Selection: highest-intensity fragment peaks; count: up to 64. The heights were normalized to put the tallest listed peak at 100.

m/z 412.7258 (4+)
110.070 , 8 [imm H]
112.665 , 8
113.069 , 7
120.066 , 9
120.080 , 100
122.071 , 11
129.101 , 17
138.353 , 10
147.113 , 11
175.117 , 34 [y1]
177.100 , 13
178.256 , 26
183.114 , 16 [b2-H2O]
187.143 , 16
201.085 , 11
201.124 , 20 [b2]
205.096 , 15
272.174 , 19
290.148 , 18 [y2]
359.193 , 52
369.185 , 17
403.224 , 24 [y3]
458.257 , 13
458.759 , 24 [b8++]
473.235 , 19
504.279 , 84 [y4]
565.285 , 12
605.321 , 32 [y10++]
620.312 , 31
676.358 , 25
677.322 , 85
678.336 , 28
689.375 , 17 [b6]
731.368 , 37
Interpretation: LSTHHILNEVTIDR (almost certain, 99%)
Elemental formula: C71H118N22O23
Precursor mass error: +0.0 ppm
Explained intensity: 32%
Backbone bonds with an ion: 8 of 13
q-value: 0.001
Measured neutral mass: 1646.874 Da

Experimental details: Recorded for this sample: organism: Saccharomyces cerevisiae. Protease for the digest: trypsin. Fragmentation was done with HCD.